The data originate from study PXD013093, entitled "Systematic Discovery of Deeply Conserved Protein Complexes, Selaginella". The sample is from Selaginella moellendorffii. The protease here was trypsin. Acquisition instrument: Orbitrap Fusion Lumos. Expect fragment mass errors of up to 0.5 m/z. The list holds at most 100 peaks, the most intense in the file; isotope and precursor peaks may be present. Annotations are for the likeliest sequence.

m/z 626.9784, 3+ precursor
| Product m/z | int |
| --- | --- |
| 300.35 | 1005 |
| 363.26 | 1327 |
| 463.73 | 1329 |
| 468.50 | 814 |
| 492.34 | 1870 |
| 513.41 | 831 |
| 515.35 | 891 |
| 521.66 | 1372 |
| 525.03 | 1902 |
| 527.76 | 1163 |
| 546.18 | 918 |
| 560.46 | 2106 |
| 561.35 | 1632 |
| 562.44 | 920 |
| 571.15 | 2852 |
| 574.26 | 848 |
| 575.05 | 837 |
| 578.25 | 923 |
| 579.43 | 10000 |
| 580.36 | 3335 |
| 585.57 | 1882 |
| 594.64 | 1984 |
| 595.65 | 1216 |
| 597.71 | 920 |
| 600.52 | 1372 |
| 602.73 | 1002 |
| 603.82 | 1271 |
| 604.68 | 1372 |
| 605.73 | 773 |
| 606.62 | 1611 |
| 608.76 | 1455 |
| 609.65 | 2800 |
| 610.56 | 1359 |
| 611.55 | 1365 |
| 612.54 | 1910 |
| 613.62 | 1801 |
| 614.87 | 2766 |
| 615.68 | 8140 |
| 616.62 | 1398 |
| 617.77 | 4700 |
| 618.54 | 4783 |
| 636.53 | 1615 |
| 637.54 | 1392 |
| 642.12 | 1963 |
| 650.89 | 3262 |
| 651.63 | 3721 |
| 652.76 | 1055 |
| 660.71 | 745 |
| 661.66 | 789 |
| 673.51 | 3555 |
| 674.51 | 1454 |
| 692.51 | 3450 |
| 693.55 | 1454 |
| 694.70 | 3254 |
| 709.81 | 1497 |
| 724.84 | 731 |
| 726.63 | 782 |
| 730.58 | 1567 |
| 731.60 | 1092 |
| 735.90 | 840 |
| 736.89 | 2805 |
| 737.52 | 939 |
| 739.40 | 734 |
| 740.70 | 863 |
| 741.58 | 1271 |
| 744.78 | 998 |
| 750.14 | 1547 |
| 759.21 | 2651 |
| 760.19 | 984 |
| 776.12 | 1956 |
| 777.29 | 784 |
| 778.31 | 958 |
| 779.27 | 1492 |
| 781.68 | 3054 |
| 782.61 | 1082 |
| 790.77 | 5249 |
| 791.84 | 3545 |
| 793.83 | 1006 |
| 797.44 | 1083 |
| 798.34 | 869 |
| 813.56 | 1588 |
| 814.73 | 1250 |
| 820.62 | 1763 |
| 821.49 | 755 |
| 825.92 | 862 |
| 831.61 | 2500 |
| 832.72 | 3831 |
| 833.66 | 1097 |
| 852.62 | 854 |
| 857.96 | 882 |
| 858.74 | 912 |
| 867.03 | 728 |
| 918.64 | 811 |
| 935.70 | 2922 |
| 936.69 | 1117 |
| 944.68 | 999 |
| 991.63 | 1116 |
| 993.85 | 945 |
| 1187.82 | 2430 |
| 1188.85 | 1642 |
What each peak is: 492.34 -> y4, 579.43 -> y5, 692.51 -> y6, 820.62 -> y7, 935.70 -> y8, 468.50 -> y8(2+), 525.03 -> y9(2+), 660.71 -> y12(2+), 724.84 -> y13(2+), 790.77 -> y14(2+), 300.35 -> b2, 560.46 -> b4, 673.51 -> b5, 730.58 -> b6, 831.61 -> b7, 944.68 -> b8, 1187.82 -> b10, 594.64 -> b10(2+), 650.89 -> b11(2+), 694.70 -> b12(2+), 759.21 -> b13(2+), 867.03 -> b15(2+), 813.56 -> b7-H2O, 580.36 -> y5 iso1, 693.55 -> y6 iso1, 821.49 -> y7 iso1, 936.69 -> y8 iso1, 1188.85 -> b10 iso1
Hits:
  IWMELGTLDQISESEK | very high, 99%
PTMs: none | Monoisotopic mass: 1877.9081 Da | Error: +2.8 ppm | Share of listed intensity explained: 36% | Bond coverage: 13 of 15 | Taxon: Selaginella moellendorffii | Measured neutral mass: 1877.913 Da | Residues the ladder does not order: I1-W2, S14-E15